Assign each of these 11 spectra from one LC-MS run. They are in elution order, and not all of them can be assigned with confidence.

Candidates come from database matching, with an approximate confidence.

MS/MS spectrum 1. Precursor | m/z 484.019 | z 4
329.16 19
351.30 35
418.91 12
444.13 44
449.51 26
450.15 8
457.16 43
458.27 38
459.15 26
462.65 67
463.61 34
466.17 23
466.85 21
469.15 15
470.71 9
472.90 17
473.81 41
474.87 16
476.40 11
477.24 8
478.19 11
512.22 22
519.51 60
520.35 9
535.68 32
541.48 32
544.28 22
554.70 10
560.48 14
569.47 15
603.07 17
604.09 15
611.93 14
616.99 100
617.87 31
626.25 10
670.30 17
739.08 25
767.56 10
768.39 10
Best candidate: no peptide assigned
Observed mass: 1932.047 Da

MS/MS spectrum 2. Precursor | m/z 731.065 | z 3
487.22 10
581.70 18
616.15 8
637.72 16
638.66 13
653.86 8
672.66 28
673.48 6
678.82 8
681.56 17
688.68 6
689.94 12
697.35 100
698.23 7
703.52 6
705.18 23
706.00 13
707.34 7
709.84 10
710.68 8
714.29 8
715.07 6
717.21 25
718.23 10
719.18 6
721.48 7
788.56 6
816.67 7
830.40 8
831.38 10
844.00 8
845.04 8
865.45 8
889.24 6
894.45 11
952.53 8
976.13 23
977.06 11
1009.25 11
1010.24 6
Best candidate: (cam)-ILEAHQNVAQLSLTEAQLR
Match probability: 55%
Competing matches: ILEAH(cam)QNVAQLSLTEAQLR, 10%
Observed mass: 2190.173 Da
Labelled peaks for the first candidate: {"y4": 487.22, "y5 +E": 616.15, "y6 +T": 717.21, "y7 +L": 830.40, "b10++": 581.70, "b11++ +L": 637.72, "b12++ +S": 681.56, "b14++ +LT": 788.56, "b17++ +EAQ": 952.53, "b18++ +L": 1009.25, "y6 isotope": 718.23}

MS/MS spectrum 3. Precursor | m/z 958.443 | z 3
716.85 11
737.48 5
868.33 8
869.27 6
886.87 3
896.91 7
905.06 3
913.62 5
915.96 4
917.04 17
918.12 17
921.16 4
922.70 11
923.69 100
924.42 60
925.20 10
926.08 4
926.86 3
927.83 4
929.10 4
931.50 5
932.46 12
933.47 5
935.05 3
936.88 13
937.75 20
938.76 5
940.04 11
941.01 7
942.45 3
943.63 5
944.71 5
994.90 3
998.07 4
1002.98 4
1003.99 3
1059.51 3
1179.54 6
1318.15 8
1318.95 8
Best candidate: THSDSDILTNIEDPSSH(cam)VPEFSSSSK
Match probability: 30%
Competing matches: none found
Observed mass: 2872.307 Da
Labelled peaks: {"y8": 868.33, "y13++": 716.85, "y18++": 1002.98, "y19++ +L": 1059.51, "y24++": 1318.15, "b11-H2O": 1179.54}

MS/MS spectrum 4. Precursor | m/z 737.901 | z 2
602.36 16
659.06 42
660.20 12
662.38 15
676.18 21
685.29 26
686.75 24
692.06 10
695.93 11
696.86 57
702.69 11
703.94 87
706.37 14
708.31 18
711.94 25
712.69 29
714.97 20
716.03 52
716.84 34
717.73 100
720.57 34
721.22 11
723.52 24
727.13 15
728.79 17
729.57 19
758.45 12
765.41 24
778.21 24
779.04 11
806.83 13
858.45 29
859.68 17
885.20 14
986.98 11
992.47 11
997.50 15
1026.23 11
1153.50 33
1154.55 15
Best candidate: (cam)-TYGVSFFLVKEK
Match probability: 35%
Competing matches: none found
Observed mass: 1473.787 Da
Labelled peaks: {"y8": 997.50, "y10 +GV": 1153.50, "y11++ +Y": 659.06, "y10 isotope": 1154.55}

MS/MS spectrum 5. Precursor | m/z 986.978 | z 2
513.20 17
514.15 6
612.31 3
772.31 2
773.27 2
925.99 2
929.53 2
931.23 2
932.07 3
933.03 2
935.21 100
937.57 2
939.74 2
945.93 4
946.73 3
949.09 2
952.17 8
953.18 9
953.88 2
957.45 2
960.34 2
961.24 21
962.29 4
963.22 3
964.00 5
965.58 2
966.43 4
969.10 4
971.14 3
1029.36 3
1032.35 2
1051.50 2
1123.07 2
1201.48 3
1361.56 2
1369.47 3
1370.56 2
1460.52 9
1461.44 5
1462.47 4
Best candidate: (cam)-IILDC(cam)GEDDLC(cam)VPQLR
Match probability: 35%
Competing matches: none found
Observed mass: 1971.941 Da
Labelled peaks: {"y4": 513.20, "y5 +V": 612.31, "y6 +C(cam)": 772.31, "b10": 1201.48, "b11 +C(cam)": 1361.56, "b12 +V": 1460.52, "y4 isotope": 514.15, "b12 isotope": 1461.44}

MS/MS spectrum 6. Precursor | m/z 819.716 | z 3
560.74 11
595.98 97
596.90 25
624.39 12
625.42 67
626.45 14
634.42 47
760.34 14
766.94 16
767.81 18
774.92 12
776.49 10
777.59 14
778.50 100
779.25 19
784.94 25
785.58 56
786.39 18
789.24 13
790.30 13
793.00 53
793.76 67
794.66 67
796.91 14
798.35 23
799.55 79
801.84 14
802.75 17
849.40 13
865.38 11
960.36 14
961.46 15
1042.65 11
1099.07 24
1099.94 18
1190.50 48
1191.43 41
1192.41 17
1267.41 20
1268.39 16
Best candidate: (cam)-SQHVQVEEGSEPDAFWEALGGK
Match probability: 20%
Competing matches: SQH(cam)VQVEEGSEPDAFWEALGGK, 15%; SQHVQVE(cam)EGSEPDAFWEALGGK, 5%
Observed mass: 2456.126 Da
Labelled peaks for the first candidate: {"y7": 760.34, "y11": 1190.50, "y11++": 595.98, "y15++": 796.91, "b7": 865.38, "b11": 1267.41, "b11++": 634.42, "b15++": 849.40, "b18++ +WEA": 1042.65, "b19++ +L": 1099.07, "y9-NH3": 961.46, "b11-H2O++": 625.42, "b14-H2O++": 766.94, "y11 isotope": 1191.43, "b11 isotope": 1268.39}

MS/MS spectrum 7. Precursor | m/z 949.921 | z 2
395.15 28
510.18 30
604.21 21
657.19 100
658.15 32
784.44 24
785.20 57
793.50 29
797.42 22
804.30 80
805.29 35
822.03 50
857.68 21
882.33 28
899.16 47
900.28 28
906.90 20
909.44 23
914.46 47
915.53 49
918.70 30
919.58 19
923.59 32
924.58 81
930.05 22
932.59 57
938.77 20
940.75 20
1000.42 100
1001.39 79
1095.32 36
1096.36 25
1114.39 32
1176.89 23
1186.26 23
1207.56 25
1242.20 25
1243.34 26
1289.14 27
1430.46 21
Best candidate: (cam)-FTYDNSNPVFFDGYR
Match probability: 70%
Competing matches: none found
Observed mass: 1897.827 Da
Labelled peaks: {"y3 +GYR": 395.15, "y4 +D": 510.18, "y5 +F": 657.19, "y6 +F": 804.30, "y8 +PV": 1000.42, "y9 +N": 1114.39, "y12 +DNS": 1430.46, "y13++ +Y": 797.42, "b6": 785.20, "b7 +N": 899.16, "b9 +PV": 1095.32, "b7-NH3": 882.33, "precursor-H2O++": 940.75, "y5 isotope": 658.15, "y6 isotope": 805.29, "b7 isotope": 900.28, "y8 isotope": 1001.39, "b9 isotope": 1096.36}

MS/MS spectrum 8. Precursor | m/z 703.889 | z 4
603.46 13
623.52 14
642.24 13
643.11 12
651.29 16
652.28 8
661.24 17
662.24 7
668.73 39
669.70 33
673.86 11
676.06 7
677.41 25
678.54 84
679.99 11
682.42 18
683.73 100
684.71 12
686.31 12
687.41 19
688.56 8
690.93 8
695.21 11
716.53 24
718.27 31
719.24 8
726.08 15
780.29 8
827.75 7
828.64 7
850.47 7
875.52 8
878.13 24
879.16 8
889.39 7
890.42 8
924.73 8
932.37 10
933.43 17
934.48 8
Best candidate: (cam)-ELHIQGNRLTVLPPELGNLDLTGQK
Match probability: 25%
Competing matches: ELH(cam)IQGNRLTVLPPELGNLDLTGQK, 10%
Observed mass: 2811.527 Da
Labelled peaks for the first candidate: {"b5": 678.54, "b12++": 716.53, "b15++ +PPE": 878.13, "y6 or b5-NH3": 661.24, "b19+++ or b6-NH3": 718.27}

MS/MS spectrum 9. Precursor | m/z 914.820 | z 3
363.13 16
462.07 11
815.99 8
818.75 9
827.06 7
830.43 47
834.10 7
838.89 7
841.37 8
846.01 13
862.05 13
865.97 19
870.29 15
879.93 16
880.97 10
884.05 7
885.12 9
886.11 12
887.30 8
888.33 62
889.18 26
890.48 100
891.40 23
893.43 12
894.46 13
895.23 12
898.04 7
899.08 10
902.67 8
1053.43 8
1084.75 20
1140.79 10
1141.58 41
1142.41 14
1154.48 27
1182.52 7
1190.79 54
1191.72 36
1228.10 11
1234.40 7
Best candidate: (cam)-RITTIQGPEPGALQEYEQVLVSTR
Match probability: 40%
Competing matches: none found
Observed mass: 2741.438 Da
Labelled peaks: {"y3 +STR": 363.13, "y4 +V": 462.07, "b9": 1053.43, "b19++": 1084.75, "b20++ +L": 1141.58, "b21++ +V": 1190.79, "b22++ +S": 1234.40, "b15-H2O++": 815.99}

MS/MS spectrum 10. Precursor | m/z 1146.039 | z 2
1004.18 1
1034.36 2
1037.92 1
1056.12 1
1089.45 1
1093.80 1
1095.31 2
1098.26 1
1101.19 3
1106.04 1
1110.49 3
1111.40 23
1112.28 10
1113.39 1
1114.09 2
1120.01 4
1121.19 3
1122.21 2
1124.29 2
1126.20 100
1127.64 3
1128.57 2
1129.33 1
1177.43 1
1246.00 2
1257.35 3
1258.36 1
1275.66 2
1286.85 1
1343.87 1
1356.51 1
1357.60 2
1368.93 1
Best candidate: no peptide assigned
Observed mass: 2290.063 Da

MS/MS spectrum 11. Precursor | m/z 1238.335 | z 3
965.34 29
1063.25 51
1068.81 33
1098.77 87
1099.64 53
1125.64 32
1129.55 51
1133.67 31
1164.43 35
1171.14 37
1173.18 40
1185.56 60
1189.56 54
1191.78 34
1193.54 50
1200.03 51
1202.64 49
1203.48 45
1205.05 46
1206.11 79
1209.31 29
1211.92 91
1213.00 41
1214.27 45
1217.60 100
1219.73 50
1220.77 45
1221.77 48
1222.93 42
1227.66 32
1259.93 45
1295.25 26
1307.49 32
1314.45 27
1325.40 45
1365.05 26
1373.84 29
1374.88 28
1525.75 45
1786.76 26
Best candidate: none found
Observed mass: 3711.983 Da

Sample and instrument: Proteins were digested with trypsin. Fragmentation used: CID. MS2 resolution: low (0.5 m/z tolerance).